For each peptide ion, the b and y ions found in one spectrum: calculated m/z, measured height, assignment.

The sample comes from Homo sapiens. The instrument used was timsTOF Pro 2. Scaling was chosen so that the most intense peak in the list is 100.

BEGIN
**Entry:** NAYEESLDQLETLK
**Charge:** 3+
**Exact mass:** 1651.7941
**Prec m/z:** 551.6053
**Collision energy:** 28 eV
# Ion m/z	RelativeIntensity	Ion
260.197	38.5	y2
349.151	80.8	b3
361.245	60.0	y3
490.287	40.7	y4
603.371	55.6	y5
607.236	100.0	b5
694.268	40.0	b6
731.430	80.0	y6
734.364	41.5	y12++
807.352	48.9	b7
846.457	32.6	y7
922.379	22.2	b8
959.541	27.4	y8
1046.573	38.5	y9
1175.615	37.8	y10
END

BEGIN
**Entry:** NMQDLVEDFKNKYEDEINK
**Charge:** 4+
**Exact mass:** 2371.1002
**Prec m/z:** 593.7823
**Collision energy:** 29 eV
# Ion m/z	RelativeIntensity	Ion
261.156	48.3	y2
374.149	21.0	b3
374.240	38.6	y3
455.711	36.4	y7++
503.282	40.3	y4
519.759	58.0	y8++
576.780	53.4	y9++
602.260	34.1	b5
618.309	45.5	y5
640.828	34.7	y10++
701.329	40.9	b6
714.362	51.1	y11++
747.352	28.4	y6
813.385	36.9	b13++
830.371	13.1	b7
836.397	100.0	y13++
877.906	79.0	b14++
885.931	67.6	y14++
910.415	39.2	y7
942.473	71.6	y15++
999.986	25.6	y16++
1038.510	21.6	y8
1056.483	34.1	b17++
1152.553	6.2	y9
1280.648	11.4	y10
1671.786	21.6	y13
END

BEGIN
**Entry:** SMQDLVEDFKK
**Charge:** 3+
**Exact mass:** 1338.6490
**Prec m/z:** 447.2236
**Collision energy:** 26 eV
# Ion m/z	RelativeIntensity	Ion
347.138	34.6	b3
422.276	16.2	y3
462.165	28.7	b4
537.303	69.1	y4
666.346	44.1	y5
765.414	50.0	y6
878.498	39.0	y7
993.525	100.0	y8
END

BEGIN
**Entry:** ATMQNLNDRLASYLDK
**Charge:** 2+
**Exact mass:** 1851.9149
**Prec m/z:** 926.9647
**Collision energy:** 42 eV
# Ion m/z	RelativeIntensity	Ion
375.224	40.5	y3
538.287	28.2	y4
625.319	100.0	y5
659.318	22.1	b6
696.356	45.0	y6
809.440	34.4	y7
888.388	26.0	b8
965.541	26.0	y8
1157.573	6.9	b10
1228.610	42.7	b11
1307.695	31.3	y11
1315.642	27.5	b12
END

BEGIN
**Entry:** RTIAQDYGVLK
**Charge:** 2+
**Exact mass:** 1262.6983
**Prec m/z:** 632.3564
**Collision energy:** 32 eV
# Ion m/z	RelativeIntensity	Ion
371.240	64.0	b3
442.277	19.8	b4
570.336	37.8	b5
579.350	77.5	y5
685.363	100.0	b6
848.426	30.6	b7
905.448	59.5	b8
1004.516	91.9	b9
1117.600	46.9	b10
END

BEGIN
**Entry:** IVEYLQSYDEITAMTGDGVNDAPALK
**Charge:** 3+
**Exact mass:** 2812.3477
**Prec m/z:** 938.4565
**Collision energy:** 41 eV
# Ion m/z	RelativeIntensity	Ion
331.234	67.2	y3
342.202	100.0	b3
414.235	40.8	y8++
428.287	61.6	y4
499.324	56.8	y5
505.266	28.0	b4
579.293	82.4	y12++
614.351	56.8	y6
618.350	46.4	b5
644.814	97.6	y13++
680.332	68.0	y14++
728.394	45.6	y7
746.408	19.2	b6
827.462	21.6	y8
833.440	24.0	b7
884.484	16.8	y9
996.504	36.0	b8
999.511	64.0	y10
1056.532	52.0	y11
1098.510	21.6	y21++
1111.531	52.0	b9
1157.580	27.2	y12
1240.573	96.0	b10
1288.620	39.2	y13
1359.657	46.4	y14
END

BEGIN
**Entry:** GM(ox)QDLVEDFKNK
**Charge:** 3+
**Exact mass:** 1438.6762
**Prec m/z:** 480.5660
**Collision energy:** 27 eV
# Ion m/z	RelativeIntensity	Ion
261.156	67.3	y2
440.232	100.0	y7++
496.774	75.0	y8++
536.319	73.1	y4
561.234	65.4	b5
651.346	48.1	y5
660.302	65.4	b6
780.389	51.9	y6
879.457	45.2	y7
992.541	11.5	y8
1107.568	9.6	y9
END

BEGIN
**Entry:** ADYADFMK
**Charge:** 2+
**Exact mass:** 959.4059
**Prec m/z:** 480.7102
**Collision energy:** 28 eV
# Ion m/z	RelativeIntensity	Ion
278.153	27.9	y2
350.135	36.7	b3
425.222	23.8	y3
540.249	44.2	y4
611.286	65.4	y5
774.349	100.0	y6
889.376	37.1	y7
END

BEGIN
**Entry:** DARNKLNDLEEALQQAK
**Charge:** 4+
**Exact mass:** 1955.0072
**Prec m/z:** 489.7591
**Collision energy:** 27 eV
# Ion m/z	RelativeIntensity	Ion
294.179	33.7	y5++
343.172	36.6	b3
406.722	31.7	b7++
457.215	22.9	b4
464.236	100.0	b8++
474.267	48.3	y4
520.778	27.3	b9++
585.299	89.3	b10++
585.310	53.7	b5
587.351	83.9	y5
649.820	83.4	b11++
658.388	29.8	y6
685.339	38.5	b12++
686.359	36.1	y12++
698.394	33.2	b6
741.881	40.0	b13++
787.431	11.2	y7
812.437	23.9	b7
927.464	9.8	b8
1040.548	18.5	b9
1169.591	48.8	b10
END

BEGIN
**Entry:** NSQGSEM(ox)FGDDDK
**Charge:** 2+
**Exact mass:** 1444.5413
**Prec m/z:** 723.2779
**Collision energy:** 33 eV
# Ion m/z	RelativeIntensity	Ion
262.140	89.9	y2
330.141	16.6	b3
377.167	60.4	y3
387.162	43.9	b4
474.194	40.3	b5
492.194	36.0	y4
549.215	33.1	y5
603.237	90.6	b6
696.284	68.4	y6
750.272	100.0	b7
843.319	46.8	y7
897.341	41.0	b8
954.362	20.9	b9
972.362	44.6	y8
1059.394	34.5	y9
1069.389	16.6	b10
1116.415	58.3	y10
1244.474	54.0	y11
END

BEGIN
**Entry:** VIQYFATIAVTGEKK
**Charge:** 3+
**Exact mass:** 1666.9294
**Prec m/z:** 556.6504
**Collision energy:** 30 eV
# Ion m/z	RelativeIntensity	Ion
275.208	28.9	y2
341.218	16.0	b3
366.716	50.0	y7++
461.272	74.2	y4
473.782	36.6	y9++
504.282	30.4	b4
562.320	32.0	y5
582.835	60.3	y11++
651.350	28.9	b5
661.388	76.8	y6
664.366	53.6	y12++
722.387	16.5	b6
728.396	59.3	y13++
732.425	100.0	y7
823.435	10.8	b7
845.509	27.3	y8
946.557	44.3	y9
1017.594	27.3	y10
1164.662	51.6	y11
1327.726	26.3	y12
END

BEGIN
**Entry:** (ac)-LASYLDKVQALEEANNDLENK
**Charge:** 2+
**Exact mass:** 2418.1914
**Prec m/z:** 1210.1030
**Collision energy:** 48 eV
# Ion m/z	RelativeIntensity	Ion
390.198	27.3	y3
477.234	62.5	b4
503.282	70.5	y4
618.309	25.0	y5
732.352	100.0	y6
833.440	68.2	b7
846.395	76.1	y7
917.432	54.5	y8
932.509	72.7	b8
1046.475	50.0	y9
1060.567	33.0	b9
1131.604	33.0	b10
1175.517	35.2	y10
1244.688	53.4	b11
1288.602	60.2	y11
1359.639	12.5	y12
1373.731	64.8	b12
1487.697	46.6	y13
1502.774	26.1	b13
1573.811	39.8	b14
1586.766	88.6	y14
END